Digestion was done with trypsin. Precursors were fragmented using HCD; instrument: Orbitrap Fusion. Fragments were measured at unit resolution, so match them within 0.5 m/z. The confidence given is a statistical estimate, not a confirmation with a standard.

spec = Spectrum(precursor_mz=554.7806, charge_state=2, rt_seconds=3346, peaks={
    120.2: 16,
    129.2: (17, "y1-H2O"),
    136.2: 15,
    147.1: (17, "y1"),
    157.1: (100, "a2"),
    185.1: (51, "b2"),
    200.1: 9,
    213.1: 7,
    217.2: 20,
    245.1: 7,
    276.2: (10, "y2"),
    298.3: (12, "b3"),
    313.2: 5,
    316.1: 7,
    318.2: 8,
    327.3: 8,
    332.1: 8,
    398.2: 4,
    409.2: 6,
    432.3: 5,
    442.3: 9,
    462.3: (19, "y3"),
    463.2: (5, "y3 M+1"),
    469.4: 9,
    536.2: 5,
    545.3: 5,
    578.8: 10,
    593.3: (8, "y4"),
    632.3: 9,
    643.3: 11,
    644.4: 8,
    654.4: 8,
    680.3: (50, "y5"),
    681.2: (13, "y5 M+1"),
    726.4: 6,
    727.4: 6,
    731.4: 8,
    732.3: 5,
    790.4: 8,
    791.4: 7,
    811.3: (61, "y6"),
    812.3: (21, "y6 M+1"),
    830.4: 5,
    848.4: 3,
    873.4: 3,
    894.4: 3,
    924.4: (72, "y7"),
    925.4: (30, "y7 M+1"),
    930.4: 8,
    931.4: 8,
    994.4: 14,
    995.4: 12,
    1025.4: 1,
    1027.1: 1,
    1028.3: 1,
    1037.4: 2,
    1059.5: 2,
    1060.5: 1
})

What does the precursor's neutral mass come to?
1107.547 Da [(m/z − 1.00728) × 2].

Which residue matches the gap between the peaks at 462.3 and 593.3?
A residue mass of 131.0, that of methionine (M), matches the observed gap of 131.0.

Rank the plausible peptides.
AIIMSMWEK
Certainty: 99%
Next best: none found

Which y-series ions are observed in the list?
y1, y2, y3, y4, y5, y6 and y7.

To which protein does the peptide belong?
Hemoglobin subunit zeta (Hbz, P06467), residues 9 to 17.

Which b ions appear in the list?
b2 and b3.

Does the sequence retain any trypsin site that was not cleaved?
No site was missed.